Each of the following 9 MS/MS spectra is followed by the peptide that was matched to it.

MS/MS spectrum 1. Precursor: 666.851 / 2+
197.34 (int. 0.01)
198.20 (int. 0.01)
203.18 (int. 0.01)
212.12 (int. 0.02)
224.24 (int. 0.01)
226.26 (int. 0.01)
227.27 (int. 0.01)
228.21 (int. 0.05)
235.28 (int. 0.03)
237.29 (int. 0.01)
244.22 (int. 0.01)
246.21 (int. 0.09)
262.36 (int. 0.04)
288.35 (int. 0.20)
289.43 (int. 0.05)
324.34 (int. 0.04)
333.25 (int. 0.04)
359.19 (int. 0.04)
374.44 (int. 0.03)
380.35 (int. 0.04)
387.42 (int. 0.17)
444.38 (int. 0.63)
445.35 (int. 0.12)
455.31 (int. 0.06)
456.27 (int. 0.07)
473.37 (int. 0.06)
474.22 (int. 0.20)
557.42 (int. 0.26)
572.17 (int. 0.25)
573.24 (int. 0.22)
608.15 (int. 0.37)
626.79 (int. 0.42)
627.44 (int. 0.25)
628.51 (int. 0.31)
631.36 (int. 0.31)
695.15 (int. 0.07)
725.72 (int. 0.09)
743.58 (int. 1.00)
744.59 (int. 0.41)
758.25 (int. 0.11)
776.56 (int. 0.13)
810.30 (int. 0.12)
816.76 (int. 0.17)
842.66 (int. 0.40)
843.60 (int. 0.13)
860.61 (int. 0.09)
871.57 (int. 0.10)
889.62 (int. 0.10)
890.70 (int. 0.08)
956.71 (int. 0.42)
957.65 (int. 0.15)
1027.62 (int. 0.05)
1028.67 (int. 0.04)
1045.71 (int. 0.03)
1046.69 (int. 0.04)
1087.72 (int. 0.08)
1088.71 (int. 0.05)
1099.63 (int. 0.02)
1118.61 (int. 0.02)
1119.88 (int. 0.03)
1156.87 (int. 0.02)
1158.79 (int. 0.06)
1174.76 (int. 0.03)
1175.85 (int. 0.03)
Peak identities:
288.35 y2
387.42 y3
444.38 y4
557.42 y5
628.51 y6
743.58 y7
842.66 y8
956.71 y9
1087.72 y10
1174.76 y11
246.21 b3
776.56 b8
889.62 b9
1045.71 b11
1158.79 b12
1156.87 y11-H2O
228.21 b3-H2O
359.19 b4-H2O
473.37 b5-H2O
474.22 b5-NH3
871.57 b9-H2O
1027.62 b11-H2O
445.35 y4 iso1
744.59 y7 iso1
843.60 y8 iso1
957.65 y9 iso1
1088.71 y10 iso1
1175.85 y11 iso1
Proposed peptide: SASMNVDALGVLR
Conf.: 0.99
Modifications: none
Molecular formula: C55H97N17O19S
Cleavages seen: 11 of 12
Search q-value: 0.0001
Residues the ladder does not order: S1-A2

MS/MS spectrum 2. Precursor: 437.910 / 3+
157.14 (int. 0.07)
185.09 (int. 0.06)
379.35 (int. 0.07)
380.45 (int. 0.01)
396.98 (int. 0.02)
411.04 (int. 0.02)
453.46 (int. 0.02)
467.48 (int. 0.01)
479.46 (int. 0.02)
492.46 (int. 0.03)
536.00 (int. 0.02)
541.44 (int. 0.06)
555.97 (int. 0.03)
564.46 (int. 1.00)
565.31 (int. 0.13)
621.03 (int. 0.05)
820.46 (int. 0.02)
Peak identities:
379.35 y3
479.46 y8++
564.46 y10++
621.03 y11++
185.09 b2
380.45 y3 iso1
Proposed peptide: ALGIHEQALGFR
Conf.: 0.99
Modifications: none
Molecular formula: C59H94N18O16
Cleavages seen: 4 of 11
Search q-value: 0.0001
Residues the ladder does not order: G3-I4, H5-L9, G10-R12

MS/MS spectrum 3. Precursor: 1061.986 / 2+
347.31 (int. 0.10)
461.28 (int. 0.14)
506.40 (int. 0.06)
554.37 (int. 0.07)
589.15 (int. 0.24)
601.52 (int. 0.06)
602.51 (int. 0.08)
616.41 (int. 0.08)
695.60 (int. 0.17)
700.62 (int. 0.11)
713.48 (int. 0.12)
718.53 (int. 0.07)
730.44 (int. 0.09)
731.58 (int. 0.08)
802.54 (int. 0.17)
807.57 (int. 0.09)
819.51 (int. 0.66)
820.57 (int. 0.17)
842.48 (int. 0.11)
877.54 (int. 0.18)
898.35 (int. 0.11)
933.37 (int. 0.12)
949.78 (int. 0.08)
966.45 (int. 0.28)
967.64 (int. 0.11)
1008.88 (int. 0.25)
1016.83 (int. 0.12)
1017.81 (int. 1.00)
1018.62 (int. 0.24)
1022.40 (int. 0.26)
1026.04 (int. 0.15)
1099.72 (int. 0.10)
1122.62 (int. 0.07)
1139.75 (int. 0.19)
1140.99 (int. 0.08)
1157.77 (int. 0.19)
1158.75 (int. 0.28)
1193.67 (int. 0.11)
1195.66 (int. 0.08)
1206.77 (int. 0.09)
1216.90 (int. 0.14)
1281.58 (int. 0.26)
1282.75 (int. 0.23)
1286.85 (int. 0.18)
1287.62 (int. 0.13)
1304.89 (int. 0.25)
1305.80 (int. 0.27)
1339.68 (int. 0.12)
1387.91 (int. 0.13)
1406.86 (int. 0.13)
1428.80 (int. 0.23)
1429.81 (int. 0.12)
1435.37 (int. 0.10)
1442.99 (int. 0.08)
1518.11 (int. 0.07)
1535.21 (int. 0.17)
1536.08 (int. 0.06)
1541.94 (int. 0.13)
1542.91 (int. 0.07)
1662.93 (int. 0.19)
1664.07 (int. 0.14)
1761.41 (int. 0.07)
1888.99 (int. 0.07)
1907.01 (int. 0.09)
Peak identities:
461.28 y4
718.53 y6
819.51 y7
966.45 y8
1281.58 y11
1428.80 y12
1541.94 y13
695.60 b6
842.48 b7
1157.77 b10
1304.89 b11
1662.93 b14
802.54 y7-NH3
1139.75 b10-H2O
1286.85 b11-H2O
1387.91 b12-H2O
1888.99 b16-NH3
554.37 a5
820.57 y7 iso1
967.64 y8 iso1
1282.75 y11 iso1
1429.81 y12 iso1
1542.91 y13 iso1
1664.07 b14 iso1
Proposed peptide: YLSSMLFSDLFTEQENQA
Conf.: 0.90
Modifications: none
Molecular formula: C94H139N21O33S
Cleavages seen: 7 of 17
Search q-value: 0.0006
Residues the ladder does not order: Y1-M5, S8-L10, E13-Q14, E15-A18

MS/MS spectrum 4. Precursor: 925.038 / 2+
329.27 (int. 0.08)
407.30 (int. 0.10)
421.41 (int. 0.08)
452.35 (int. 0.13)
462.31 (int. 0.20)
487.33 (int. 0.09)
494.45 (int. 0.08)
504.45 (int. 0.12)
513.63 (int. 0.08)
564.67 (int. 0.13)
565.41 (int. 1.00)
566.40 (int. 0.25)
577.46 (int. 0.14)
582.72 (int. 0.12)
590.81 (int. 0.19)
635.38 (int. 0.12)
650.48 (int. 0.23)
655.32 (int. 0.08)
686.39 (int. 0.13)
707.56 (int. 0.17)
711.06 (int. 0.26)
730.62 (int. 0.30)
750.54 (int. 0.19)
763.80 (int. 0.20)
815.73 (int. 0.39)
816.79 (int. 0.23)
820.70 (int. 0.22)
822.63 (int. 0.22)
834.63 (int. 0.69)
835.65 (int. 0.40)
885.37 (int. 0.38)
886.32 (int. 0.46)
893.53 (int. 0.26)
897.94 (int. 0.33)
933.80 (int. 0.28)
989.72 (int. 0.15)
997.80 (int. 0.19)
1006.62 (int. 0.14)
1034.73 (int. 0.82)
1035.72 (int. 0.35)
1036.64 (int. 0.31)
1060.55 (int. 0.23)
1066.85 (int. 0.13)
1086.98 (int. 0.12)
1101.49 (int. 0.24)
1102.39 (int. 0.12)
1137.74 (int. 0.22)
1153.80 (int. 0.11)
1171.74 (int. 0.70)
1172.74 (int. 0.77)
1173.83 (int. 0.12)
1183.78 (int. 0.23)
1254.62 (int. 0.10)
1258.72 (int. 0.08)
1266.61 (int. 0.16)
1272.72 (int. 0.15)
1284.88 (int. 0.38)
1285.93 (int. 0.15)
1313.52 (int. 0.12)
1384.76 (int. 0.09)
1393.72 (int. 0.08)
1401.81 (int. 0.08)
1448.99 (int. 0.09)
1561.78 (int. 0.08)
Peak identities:
487.33 y4
650.48 y5
834.63 y7
933.80 y8
1034.73 y9
1171.74 y10
1284.88 y11
452.35 b4
565.41 b5
815.73 b7
1153.80 y10-H2O
566.40 b5 iso1
816.79 b7 iso1
835.65 y7 iso1
1035.72 y9 iso1
1285.93 y11 iso1
Proposed peptide: (pyro)-QLLNLLHTVALYQAIR
Conf.: 0.99
Modifications: cyclisation to pyroglutamate on the N-terminus
Molecular formula: C86H141N23O22
Cleavages seen: 8 of 15
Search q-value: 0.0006
Residues the ladder does not order: Q1-N4, A10-L11, Q13-R16

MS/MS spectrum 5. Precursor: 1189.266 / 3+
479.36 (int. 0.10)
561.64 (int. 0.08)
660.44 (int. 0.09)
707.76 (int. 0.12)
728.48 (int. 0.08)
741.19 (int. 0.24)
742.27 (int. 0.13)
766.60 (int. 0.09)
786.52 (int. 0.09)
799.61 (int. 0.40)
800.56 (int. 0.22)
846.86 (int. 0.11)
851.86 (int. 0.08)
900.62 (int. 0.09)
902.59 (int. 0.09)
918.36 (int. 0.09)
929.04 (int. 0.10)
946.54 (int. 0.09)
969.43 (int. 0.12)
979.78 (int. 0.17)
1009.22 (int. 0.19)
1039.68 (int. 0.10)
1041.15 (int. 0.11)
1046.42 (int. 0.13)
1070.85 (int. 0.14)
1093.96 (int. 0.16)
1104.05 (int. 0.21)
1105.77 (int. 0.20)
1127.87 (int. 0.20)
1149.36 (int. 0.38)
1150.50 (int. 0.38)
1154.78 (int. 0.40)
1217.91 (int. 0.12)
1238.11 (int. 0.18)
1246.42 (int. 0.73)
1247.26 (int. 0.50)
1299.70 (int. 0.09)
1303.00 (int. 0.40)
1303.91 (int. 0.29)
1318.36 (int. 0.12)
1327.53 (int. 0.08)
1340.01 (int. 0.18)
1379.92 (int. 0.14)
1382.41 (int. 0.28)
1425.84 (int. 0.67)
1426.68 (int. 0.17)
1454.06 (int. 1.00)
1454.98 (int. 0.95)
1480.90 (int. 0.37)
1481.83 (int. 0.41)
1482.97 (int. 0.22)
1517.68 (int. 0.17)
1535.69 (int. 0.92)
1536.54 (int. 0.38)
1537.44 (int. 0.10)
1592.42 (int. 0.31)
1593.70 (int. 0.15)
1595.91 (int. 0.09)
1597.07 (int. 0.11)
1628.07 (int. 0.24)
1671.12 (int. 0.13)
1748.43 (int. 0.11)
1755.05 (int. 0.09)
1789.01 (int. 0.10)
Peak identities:
799.61 y8
1480.90 y14
741.19 y14++
1595.91 y15
707.76 y19+++
1104.05 y20++
1217.91 y23++
1246.42 y24++
1303.00 y25++
1454.06 y29++
1535.69 y30++
1671.12 y33++
1755.05 y35++
660.44 b7
1149.36 b24++
479.36 b6-H2O
786.52 b9-H2O
800.56 y8 iso1
1481.83 y14 iso1
1597.07 y15 iso1
Proposed peptide: GPASALYGSSAIGGAVSYFTLDPDDIIKPGQDVGAR
Conf.: 0.90
Modifications: none
Molecular formula: C158H245N41O53
Cleavages seen: 13 of 35
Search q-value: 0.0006
Residues the ladder does not order: P2-A3, S4-L6, G8-A11, G14-V16, Y18-L21, P23-D24, D25-K28, P29-R36

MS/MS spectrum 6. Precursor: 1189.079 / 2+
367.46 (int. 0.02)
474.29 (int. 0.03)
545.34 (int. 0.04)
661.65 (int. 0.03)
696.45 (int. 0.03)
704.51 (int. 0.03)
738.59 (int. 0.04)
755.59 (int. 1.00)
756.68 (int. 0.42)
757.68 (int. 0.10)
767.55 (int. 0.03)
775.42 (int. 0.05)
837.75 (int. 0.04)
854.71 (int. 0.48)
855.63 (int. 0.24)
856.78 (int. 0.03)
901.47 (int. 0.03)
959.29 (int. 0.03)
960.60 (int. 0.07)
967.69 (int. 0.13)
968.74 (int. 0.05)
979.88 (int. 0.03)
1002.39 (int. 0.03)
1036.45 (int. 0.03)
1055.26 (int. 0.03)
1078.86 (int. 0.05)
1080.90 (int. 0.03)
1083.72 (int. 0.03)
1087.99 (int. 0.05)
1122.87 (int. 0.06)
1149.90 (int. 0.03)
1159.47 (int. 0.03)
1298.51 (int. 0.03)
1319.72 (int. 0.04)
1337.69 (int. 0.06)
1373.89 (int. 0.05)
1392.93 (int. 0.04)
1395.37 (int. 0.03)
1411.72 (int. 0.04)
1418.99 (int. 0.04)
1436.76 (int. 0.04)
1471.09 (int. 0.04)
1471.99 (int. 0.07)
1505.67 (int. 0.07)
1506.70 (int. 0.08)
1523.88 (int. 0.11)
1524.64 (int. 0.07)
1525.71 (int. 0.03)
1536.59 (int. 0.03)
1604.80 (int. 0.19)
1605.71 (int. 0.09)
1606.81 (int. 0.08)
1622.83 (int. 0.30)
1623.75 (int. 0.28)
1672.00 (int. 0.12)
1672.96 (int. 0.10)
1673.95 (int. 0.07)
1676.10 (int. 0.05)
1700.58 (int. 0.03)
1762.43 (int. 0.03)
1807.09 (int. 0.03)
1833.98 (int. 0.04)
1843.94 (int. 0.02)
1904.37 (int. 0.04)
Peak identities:
474.29 y3
545.34 y4
755.59 y6
854.71 y7
967.69 y8
1080.90 y9
1672.00 y14
1523.88 b14
1622.83 b15
738.59 y6-NH3
775.42 b8-H2O
1505.67 b14-H2O
1506.70 b14-NH3
1604.80 b15-H2O
756.68 y6 iso1
855.63 y7 iso1
968.74 y8 iso1
1605.71 b15-H2O iso1
1623.75 b15 iso1
1672.96 y14 iso1
Proposed peptide: DASFDGISNC(cam)DDLIVPLALWR
Conf.: 0.90
Modifications: carbamidomethylation on C10
Molecular formula: C105H161N27O34S
Cleavages seen: 7 of 20
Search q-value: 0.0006
Residues the ladder does not order: D1-I7, S8-D12, P16-L17, L19-R21

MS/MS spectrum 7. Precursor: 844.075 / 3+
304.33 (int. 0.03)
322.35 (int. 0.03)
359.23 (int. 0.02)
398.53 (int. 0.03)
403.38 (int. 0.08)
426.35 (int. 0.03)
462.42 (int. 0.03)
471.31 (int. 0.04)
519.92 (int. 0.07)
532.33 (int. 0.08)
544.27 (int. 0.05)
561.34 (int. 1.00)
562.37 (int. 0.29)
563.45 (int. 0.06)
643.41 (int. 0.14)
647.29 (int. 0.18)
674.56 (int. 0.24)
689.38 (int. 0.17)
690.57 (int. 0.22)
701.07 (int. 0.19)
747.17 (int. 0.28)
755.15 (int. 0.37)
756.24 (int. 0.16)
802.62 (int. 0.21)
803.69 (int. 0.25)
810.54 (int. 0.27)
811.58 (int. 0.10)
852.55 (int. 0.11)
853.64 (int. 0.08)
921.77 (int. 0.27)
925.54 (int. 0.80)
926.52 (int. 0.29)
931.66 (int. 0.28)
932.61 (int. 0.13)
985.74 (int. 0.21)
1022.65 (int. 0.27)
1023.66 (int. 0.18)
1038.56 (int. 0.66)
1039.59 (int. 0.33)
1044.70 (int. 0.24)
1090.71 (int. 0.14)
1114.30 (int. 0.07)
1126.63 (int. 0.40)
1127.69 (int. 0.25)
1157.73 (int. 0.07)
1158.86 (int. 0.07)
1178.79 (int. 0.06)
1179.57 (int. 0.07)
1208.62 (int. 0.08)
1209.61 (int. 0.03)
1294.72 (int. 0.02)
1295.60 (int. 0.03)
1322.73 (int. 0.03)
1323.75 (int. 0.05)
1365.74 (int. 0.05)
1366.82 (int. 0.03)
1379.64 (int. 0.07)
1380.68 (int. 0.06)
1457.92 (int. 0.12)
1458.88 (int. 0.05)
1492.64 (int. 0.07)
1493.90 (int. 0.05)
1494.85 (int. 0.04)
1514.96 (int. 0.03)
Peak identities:
304.33 y2
403.38 y3
532.33 y4
647.29 y5
810.54 y6
925.54 y7
1038.56 y8
519.92 y8++
755.15 y13++
921.77 y16++
985.74 y17++
462.42 b4
561.34 b5
689.38 b6
852.55 b7
1022.65 b9
1379.64 b13
690.57 b13++
1492.64 b14
747.17 b14++
803.69 b15++
1114.30 b20++
1178.79 b21++
802.62 y14-H2O++
544.27 b5-NH3
562.37 b5 iso1
853.64 b7 iso1
926.52 y7 iso1
1023.66 b9 iso1
1039.59 y8 iso1
1380.68 b13 iso1
Proposed peptide: LYNAVQYGIDANGLIDYDEVER
Conf.: 0.99
Modifications: none
Molecular formula: C112H168N28O39
Cleavages seen: 14 of 21
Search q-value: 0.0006
Residues the ladder does not order: L1-A4, G8-I9, D10-G13

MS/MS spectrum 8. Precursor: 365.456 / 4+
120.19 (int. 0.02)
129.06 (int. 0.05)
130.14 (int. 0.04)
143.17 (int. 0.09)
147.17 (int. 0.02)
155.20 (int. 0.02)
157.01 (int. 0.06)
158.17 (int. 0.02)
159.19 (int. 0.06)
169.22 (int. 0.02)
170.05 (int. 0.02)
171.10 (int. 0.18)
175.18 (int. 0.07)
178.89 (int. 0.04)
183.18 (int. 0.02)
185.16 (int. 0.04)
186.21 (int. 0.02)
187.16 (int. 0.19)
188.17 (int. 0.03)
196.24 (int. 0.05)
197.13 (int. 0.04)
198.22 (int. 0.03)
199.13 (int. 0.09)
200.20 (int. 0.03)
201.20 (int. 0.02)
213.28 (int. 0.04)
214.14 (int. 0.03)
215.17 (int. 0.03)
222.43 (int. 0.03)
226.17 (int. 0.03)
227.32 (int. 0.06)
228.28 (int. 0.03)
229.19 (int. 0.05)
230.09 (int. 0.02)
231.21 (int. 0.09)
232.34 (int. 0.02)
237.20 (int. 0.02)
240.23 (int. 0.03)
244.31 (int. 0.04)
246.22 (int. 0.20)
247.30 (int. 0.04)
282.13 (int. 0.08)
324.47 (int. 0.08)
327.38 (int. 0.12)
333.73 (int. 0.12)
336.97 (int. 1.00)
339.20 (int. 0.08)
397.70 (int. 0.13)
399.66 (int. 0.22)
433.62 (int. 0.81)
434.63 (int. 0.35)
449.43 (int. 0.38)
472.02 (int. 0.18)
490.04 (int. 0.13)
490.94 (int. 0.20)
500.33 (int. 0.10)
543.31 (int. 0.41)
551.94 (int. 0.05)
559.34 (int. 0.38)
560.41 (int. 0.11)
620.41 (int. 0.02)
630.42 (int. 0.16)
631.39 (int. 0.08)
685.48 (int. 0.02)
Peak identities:
175.18 y1
246.22 y2
231.21 y4++
327.38 b3
449.43 b8++
543.31 b10++
490.94 b9-H2O++
Proposed peptide: GRIDKLDVTSQAR
Conf.: 0.99
Modifications: none
Molecular formula: C60H107N21O21
Cleavages seen: 6 of 12
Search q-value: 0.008
Residues the ladder does not order: G1-I3, D4-V8

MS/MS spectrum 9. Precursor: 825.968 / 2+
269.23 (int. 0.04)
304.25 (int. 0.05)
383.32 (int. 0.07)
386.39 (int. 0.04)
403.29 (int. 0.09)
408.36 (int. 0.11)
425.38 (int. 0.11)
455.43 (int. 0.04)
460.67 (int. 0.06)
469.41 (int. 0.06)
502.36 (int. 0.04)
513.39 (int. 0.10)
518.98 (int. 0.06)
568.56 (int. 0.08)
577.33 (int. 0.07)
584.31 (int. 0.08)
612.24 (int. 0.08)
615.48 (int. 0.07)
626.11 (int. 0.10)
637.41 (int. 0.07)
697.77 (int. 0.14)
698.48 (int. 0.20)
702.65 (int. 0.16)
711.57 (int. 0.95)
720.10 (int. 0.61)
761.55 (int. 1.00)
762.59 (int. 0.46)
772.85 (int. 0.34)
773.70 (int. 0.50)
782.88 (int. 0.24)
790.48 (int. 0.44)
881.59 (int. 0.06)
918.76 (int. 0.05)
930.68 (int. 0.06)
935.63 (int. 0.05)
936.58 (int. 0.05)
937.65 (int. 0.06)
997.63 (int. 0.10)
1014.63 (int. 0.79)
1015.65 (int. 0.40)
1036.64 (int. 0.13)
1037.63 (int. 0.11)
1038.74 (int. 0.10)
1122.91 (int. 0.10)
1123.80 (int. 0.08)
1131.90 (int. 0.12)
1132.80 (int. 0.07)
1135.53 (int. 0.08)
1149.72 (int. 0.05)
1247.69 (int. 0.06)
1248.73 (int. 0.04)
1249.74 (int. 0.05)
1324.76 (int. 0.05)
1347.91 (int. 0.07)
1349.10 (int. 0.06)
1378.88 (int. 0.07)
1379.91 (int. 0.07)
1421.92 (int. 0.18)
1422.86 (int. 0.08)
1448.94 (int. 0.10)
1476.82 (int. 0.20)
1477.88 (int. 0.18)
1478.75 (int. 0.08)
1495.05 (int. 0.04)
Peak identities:
304.25 y2
403.29 y3
502.36 y4
615.48 y5
1014.63 y9
720.10 y13++
637.41 b6
935.63 b9
1036.64 b10
1149.72 b11
1347.91 b13
1476.82 b14
386.39 y3-NH3
698.48 y6-H2O
997.63 y9-NH3
1324.76 y12-NH3
1421.92 y13-NH3
1448.94 a14
1015.65 y9 iso1
1037.63 b10 iso1
1349.10 b13 iso1
1422.86 y13-NH3 iso1
1477.88 b14 iso1
Proposed peptide: VIPGNRPSNTLVVER
Conf.: 0.99
Modifications: none
Molecular formula: C71H123N23O22
Cleavages seen: 8 of 14
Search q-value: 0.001
Residues the ladder does not order: V1-I2, P3-R6, P7-N9

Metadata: Proteins were digested with trypsin. What were the spectra measured on? LTQ Orbitrap Velos. MS2 resolution: low (0.5 m/z tolerance).